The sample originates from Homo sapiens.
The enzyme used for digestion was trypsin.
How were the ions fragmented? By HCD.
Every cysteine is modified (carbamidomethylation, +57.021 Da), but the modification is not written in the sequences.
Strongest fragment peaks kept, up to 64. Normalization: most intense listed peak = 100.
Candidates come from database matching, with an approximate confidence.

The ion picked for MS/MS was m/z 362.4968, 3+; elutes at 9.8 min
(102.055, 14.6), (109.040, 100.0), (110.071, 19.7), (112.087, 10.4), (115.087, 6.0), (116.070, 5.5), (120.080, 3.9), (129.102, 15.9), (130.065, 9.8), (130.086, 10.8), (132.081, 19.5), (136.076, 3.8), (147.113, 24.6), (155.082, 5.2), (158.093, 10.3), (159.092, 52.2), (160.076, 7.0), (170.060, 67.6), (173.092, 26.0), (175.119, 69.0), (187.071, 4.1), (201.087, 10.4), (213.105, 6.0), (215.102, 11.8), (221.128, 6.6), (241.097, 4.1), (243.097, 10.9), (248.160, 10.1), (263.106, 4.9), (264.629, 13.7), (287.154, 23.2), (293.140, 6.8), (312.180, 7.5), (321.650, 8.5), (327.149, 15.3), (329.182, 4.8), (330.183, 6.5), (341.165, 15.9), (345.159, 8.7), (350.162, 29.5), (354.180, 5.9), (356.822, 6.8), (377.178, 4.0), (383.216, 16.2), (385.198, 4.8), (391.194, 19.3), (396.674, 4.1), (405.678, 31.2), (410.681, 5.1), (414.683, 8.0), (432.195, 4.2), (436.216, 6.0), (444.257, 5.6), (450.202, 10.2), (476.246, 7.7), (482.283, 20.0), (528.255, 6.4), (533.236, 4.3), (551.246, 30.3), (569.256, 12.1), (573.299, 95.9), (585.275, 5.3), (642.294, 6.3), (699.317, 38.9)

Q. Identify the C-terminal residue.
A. E, glutamate.

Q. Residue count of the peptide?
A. Number of residues: 10.

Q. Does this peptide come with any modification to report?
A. Nope.

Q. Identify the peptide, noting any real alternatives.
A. WAEGGGHSRE
How sure: 0.99

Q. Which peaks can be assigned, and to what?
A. 159.09 W immonium, 699.32 y7+, 405.68 y8-H2O++, 350.16 y7++, 110.07 H immonium, 391.19 y3+, 102.06 E immonium, 264.63 y4++, 112.09 R-NH3 immonium, 450.20 y9++, 321.65 y6++, 414.68 y8++, 356.82 prec-NH3+++, 293.14 y5++, 528.26 y4+, 642.29 y6+, 585.28 y5+

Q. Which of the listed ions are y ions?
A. y3, y4, y5, y6, y7, y8 and y9.

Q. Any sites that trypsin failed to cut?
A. Cleavage did not occur after R9; the total is 1.